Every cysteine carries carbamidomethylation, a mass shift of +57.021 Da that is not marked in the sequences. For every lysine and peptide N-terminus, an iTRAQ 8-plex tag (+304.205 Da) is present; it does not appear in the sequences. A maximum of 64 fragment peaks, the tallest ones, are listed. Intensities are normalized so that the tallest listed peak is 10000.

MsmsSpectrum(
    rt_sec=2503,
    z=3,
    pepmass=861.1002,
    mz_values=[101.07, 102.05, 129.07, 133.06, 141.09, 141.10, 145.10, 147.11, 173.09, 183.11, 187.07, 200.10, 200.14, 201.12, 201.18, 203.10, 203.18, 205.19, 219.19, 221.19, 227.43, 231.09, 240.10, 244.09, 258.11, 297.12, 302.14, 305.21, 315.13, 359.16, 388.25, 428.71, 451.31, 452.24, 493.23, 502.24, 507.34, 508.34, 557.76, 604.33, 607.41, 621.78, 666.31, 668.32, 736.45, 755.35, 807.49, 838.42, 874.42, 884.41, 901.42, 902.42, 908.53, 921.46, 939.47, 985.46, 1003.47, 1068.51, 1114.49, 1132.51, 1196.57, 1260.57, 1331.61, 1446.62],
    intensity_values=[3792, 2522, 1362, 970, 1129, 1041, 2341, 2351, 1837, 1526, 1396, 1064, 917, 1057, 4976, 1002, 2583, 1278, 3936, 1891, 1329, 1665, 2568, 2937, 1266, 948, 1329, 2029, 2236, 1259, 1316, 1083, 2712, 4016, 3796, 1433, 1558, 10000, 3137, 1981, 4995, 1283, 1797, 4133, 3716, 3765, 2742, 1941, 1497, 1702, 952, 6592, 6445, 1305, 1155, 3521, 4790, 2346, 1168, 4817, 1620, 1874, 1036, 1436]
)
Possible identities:
#1 M[Oxidation]TDSFTEQADQVTAEVGK, 0.99
Matched intensity: 70%
Backbone bonds with an ion: 15 of 17
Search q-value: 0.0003
Source protein: Dihydropteridine reductase (QDPR, A0A452E3X0)
Organism: Capra hircus
Order not fixed by the main ion series: T2-D3, Q11-V12
Marked peaks: 451.31 is y1, 508.34 is y2, 607.41 is y3, 736.45 is y4, 807.49 is y5, 908.53 is y6, 452.24 is b1, 668.32 is b3, 755.35 is b4, 902.42 is b5, 1003.47 is b6, 1132.51 is b7, 1260.57 is b8, 1331.61 is b9, 1446.62 is b10, 838.42 is b5-CH4SO, 884.41 is b5-H2O, 939.47 is b6-CH4SO, 985.46 is b6-H2O, 1068.51 is b7-CH4SO, 1114.49 is b7-H2O, 1196.57 is b8-CH4SO, 874.42 is a5, 173.09 is TA internal, 183.11 is VT-H2O internal, 187.07 is AD internal, 200.10 is QA internal, 201.12 is VT internal, 203.10 is TE-CO internal, 231.09 is TE internal, 240.10 is EQ-H2O internal, 244.09 is DQ internal, 258.11 is EQ internal, 302.14 is TAE internal, 315.13 is QAD internal, 359.16 is TEQ internal, 101.07 is imm(Q), 102.05 is imm(E), 305.21 is whole tag

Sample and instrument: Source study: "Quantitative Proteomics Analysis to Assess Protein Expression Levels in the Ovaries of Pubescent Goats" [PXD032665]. Origin (species): Capra hircus. Conditions of this sample: strain: Anhui white goat; material: ovary; itraq mix: prepubertal and pubertal ovaries. Proteolytic enzyme: trypsin. Instrument of acquisition: Q Exactive HF.